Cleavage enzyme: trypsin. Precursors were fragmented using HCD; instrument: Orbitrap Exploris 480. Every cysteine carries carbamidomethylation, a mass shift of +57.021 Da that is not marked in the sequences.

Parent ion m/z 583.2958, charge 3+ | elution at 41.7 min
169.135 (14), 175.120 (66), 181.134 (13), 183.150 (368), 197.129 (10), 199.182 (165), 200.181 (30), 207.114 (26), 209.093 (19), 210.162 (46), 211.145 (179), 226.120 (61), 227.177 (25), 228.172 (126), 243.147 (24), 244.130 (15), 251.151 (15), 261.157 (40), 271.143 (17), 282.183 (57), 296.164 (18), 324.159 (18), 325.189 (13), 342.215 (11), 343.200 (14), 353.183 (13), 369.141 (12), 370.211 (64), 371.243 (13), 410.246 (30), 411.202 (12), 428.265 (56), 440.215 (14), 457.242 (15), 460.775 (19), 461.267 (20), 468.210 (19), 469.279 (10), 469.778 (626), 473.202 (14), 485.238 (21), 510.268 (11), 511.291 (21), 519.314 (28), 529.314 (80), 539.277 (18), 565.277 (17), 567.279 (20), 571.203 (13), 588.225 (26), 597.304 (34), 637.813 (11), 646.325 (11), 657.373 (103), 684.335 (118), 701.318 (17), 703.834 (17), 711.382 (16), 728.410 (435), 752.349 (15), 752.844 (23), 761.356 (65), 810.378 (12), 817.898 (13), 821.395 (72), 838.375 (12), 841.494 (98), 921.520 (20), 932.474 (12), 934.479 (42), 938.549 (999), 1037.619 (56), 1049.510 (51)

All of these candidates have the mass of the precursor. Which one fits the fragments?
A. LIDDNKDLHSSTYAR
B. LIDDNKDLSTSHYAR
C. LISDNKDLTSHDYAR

Candidate A, LIDDNKDLHSSTYAR. Count the b and y ions that match: 13 for A, 10 for B and 4 for C.

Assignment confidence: 99%
Peak annotations:
* 175.120 = y1
* 510.268 = y4
* 597.304 = y5
* 684.335 = y6
* 821.395 = y7
* 411.202 = y7(2+)
* 934.479 = y8
* 1049.510 = y9
* 646.325 = y11(2+)
* 703.834 = y12(2+)
* 761.356 = y13(2+)
* 817.898 = y14(2+)
* 227.177 = b2
* 637.813 = y11-NH3(2+)
* 752.349 = y13-H2O(2+)
* 752.844 = y13-NH3(2+)
* 199.182 = a2